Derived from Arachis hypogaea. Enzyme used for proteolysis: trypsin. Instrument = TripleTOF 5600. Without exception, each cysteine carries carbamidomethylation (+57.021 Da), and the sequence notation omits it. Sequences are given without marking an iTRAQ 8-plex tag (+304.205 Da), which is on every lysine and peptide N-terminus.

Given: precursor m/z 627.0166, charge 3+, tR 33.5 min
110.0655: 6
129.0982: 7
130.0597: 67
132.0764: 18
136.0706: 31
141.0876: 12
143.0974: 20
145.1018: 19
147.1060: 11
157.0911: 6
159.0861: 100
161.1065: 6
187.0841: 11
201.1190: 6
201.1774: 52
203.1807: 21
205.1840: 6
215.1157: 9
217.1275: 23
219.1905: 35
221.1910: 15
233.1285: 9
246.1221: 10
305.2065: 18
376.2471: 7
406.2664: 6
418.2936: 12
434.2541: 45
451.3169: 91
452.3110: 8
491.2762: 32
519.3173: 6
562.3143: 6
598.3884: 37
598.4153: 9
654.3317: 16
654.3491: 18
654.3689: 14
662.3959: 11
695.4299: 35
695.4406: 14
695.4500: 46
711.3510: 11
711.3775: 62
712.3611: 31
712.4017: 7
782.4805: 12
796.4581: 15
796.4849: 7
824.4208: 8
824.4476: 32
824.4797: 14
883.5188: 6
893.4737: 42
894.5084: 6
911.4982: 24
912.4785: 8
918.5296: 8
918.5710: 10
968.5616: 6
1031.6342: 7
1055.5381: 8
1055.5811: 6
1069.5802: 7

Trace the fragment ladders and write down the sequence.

A precursor at m/z 627.0166 with charge 3+ means a neutral mass of 1878.028 Da.

From the C-terminus, the y series, with water plus one proton (19.018) as its origin:
y1 451.3169: +432.2991 = K(+304.21)
y2 598.3884: +147.0715 = F
y3 695.4406: +97.0522 = P
y4 782.4805: +87.0399 = S
y5 968.5616: +186.0811 = W
y6 1055.5811: +87.0195 = S
Step from the last y ion to MH+: 823.45 = a stretch that the mass alone does not identify

b series read N-terminus first; origin at a proton (1.007):
b1 434.2541: +433.2468 = E with the terminal +304.21
b2 491.2762: +57.0221 = G
b3 654.3317: +163.0555 = Y
b4 711.3510: +57.0193 = G
b5 824.4476: +113.0966 = L/I

Matched to EGYGLSWSPFK, 1878.014 Da calc. Telling L from I takes more than these masses.

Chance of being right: 0.99
Ions assigned: a1 406.2664, b1 434.2541, y1 451.3169, b2 491.2762, y2 598.3884, b3 654.3317, y3 695.4406, b4 711.3510, y4 782.4805, b5 824.4476, b6-H2O 893.4737, y5 968.5616, y6 1055.5811